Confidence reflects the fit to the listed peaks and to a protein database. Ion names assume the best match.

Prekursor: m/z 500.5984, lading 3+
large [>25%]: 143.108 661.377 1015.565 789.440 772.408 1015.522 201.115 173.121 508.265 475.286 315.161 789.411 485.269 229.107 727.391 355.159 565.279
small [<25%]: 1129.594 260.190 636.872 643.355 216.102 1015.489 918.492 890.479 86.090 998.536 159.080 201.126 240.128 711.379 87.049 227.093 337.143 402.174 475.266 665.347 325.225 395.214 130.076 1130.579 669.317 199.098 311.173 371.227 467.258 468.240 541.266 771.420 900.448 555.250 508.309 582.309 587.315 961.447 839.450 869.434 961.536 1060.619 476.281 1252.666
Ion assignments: 475.286 y(4), 661.377 y(5), 789.411 y(6), 395.214 y(6)++, 1015.522 y(8), 508.265 y(8)++, 565.279 y(9)++, 665.347 y(11)++, 371.227 b(4), 485.269 b(5), 711.379 b(7), 643.355 y(5)-H2O, 771.420 y(6)-H2O, 772.408 y(6)-NH3, 900.448 y(7)-H2O, 467.258 b(5)-H2O, 468.240 b(5)-NH3, 355.159 internal PEQ, 402.174 internal QWS
Shortlist:
1. GISLNPEQWSQLK (99%)
Modifications: none; Elemental formula: C67H106N18O21; Calculated mass: 1498.7780 Da; Error: -3.1 ppm; Bonds covered: 6 of 12; Source protein: Activated RNA polymerase II transcriptional coactivator p15 (SUB1, P53999); Location: 102-114; Taxon: Homo sapiens

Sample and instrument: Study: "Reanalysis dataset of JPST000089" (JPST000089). Taxon: Homo sapiens. Sample conditions: strain: TIG-120; material: dermal fibroblast cells. Enzyme: trypsin. Note that the instrument was TripleTOF 5600.